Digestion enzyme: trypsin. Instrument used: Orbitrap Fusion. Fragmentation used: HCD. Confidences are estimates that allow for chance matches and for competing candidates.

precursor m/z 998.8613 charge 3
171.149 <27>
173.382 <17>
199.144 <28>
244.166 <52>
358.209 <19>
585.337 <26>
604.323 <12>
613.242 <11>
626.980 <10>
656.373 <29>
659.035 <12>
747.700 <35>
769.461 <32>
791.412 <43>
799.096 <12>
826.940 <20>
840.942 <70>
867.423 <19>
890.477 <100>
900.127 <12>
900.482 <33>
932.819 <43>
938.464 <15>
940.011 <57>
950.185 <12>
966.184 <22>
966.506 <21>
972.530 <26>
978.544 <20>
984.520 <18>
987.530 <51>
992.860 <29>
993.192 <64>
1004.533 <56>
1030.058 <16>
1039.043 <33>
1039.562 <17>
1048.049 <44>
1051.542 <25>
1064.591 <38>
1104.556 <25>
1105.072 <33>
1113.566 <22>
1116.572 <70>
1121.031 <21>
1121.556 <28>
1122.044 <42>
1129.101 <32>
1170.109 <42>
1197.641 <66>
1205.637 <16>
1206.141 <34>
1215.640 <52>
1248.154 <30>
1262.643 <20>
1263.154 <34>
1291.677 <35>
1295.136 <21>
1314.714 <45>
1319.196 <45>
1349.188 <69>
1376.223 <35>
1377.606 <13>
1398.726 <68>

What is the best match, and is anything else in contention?
- VVVDSTHEALRPNYVVVESMLANLNPK 99%

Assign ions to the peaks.
* 171.149 = a2
* 199.144 = b2
* 244.166 = y2
* 358.209 = y3
* 585.337 = y5
* 604.323 = b11(2+)
* 656.373 = y6
* 769.461 = y7
* 791.412 = b14(2+)
* 840.942 = b15(2+)
* 867.423 = b8
* 890.477 = b16(2+)
* 932.819 = y25(3+)
* 938.464 = b9
* 940.011 = b17(2+)
* 972.530 = y17(2+)
* 987.530 = y9
* 992.860 = precursor-H2O(3+)
* 993.192 = precursor-NH3(3+)
* 1004.533 = b18(2+)
* 1039.043 = b19-H2O(2+)
* 1048.049 = b19(2+)
* 1051.542 = b10
* 1064.591 = y19(2+)
* 1104.556 = b20-H2O(2+)
* 1113.566 = b20(2+)
* 1116.572 = y10
* 1129.101 = y20(2+)
* 1170.109 = b21(2+)
* 1197.641 = y21(2+)
* 1205.637 = b22(2+)
* 1206.141 = b22(2+) iso1
* 1215.640 = y11
* 1248.154 = y22(2+)
* 1262.643 = b23(2+)
* 1263.154 = b23(2+) iso1
* 1291.677 = y23(2+)
* 1314.714 = y12
* 1319.196 = b24(2+)
* 1349.188 = y24(2+)
* 1376.223 = b25(2+)
* 1398.726 = y25(2+)